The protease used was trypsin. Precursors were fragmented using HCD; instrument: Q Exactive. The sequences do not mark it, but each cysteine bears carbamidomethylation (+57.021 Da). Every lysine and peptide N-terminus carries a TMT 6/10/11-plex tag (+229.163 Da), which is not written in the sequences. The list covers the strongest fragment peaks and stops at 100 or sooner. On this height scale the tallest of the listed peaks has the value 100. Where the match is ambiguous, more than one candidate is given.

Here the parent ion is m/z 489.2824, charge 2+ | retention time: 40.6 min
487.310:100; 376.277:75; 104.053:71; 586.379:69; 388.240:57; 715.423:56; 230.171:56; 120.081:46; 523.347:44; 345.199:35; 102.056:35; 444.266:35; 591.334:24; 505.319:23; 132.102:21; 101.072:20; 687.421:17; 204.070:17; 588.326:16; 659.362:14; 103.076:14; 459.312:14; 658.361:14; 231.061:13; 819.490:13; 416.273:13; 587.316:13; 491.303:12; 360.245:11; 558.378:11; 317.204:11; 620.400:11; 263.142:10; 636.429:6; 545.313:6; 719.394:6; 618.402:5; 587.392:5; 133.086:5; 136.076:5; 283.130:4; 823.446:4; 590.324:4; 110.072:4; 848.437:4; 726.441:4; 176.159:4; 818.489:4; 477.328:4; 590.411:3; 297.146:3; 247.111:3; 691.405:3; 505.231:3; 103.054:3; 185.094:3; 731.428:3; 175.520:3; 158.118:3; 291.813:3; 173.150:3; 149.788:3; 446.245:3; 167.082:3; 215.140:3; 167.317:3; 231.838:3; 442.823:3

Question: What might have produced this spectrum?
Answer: SAVVEML (highly likely)

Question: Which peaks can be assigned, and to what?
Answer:
b(3): 487.310
M immonium: 104.053
b(4): 586.379
b(2): 388.240
b(5): 715.423
tag ion: 230.171
E immonium: 102.056
y(1): 132.102
a(3): 459.312
a(2): 360.245
b(1): 317.204
y(2): 263.142
y(5): 590.324

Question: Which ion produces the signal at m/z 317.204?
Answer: That's b(1) at m/z 317.204, in other words the first residue (S), charge 1+.

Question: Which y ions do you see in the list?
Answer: y1, y2 and y5.

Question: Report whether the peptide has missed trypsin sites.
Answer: No.